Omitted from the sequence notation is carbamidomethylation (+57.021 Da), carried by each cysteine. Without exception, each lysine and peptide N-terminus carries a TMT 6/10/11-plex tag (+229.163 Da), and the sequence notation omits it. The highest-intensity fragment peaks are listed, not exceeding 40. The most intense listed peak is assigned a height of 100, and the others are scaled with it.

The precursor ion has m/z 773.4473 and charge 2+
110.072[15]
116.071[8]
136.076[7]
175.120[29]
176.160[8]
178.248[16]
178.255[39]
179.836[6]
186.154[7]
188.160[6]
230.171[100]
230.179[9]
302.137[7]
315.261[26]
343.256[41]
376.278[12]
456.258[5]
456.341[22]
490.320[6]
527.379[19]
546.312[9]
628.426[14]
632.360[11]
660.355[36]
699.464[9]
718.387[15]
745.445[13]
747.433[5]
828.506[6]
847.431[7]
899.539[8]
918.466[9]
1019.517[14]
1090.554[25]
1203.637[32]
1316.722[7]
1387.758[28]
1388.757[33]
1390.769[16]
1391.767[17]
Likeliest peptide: LIATAEASSNLAR (99%)
Modified residues: only the fixed ones | Calculated mass: 1544.8725 Da | Bonds covered: 8 of 12 | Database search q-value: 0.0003 | Source protein: Glutamyl-tRNA(Gln) amidotransferase subunit A (gatA, B8FP46) | Species: Desulfitobacterium hafniense | Neutral mass: 1544.880 Da | Specificity: one end was not made by the enzyme | Residues whose order the peaks leave open: S8-A12
Ion assignments: y1 = 175.120; y7 = 718.387; y8 = 847.431; y9 = 918.466; y10 = 1019.517; y11 = 1090.554; y12 = 1203.637; b1 = 343.256; b2 = 456.341; b3 = 527.379; b4 = 628.426; b5 = 699.464; b6 = 828.506; b7 = 899.539; y4-NH3 = 456.258; a1 = 315.261; TAE internal = 302.137; cleaved tag = 230.171

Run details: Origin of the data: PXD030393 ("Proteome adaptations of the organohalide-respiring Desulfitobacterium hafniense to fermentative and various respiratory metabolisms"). Source species: Desulfitobacterium hafniense DCB-2. Experimental condition: strain: DCB-2; material: cells; extract: OFF-Gel peptide fraction; fraction: 05. The proteins were cleaved with trypsin. The peptide ions were fragmented by HCD; the mass spectrometer was Orbitrap Fusion Lumos.